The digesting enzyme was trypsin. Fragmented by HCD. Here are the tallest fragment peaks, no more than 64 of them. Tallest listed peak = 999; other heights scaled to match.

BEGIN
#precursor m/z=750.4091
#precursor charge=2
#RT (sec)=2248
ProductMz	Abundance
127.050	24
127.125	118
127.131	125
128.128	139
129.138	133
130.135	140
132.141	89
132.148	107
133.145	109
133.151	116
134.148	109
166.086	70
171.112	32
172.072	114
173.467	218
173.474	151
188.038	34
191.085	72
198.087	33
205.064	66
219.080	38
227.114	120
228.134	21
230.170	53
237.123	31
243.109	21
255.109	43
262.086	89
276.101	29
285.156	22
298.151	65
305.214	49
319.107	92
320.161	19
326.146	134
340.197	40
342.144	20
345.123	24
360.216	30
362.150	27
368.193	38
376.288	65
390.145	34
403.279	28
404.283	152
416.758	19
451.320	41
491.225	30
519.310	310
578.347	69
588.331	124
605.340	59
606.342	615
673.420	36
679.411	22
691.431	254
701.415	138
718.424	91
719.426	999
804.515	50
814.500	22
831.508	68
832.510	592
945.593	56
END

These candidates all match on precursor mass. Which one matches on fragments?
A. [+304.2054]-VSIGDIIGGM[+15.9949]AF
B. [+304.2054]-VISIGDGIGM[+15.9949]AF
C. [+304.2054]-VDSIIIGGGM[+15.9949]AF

Choice C ([+304.2054]-VDSIIIGGGM[+15.9949]AF). Ion matches (b and y): 3 for A, 3 for B and 8 for C.

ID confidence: 99%
Ions assigned: 166.086 -> y1, 237.123 -> y2, 404.283 -> b1, 519.310 -> b2, 606.342 -> b3, 719.426 -> b4, 832.510 -> b5, 945.593 -> b6, 320.161 -> y3-CH4SO, 491.225 -> y6-CH4SO, 588.331 -> b3-H2O, 701.415 -> b4-H2O, 814.500 -> b5-H2O, 376.288 -> a1, 578.347 -> a3, 691.431 -> a4, 804.515 -> a5, 171.112 -> internal-IG, 172.072 -> internal-GGG, 191.085 -> internal-M[+15.9949]A-CO, 205.064 -> internal-GM[+15.9949], 219.080 -> internal-M[+15.9949]A, 228.134 -> internal-IGG, 262.086 -> internal-GGM[+15.9949], 276.101 -> internal-GM[+15.9949]A, 285.156 -> internal-IGGG, 319.107 -> internal-GGGM[+15.9949], 305.214 -> intact tag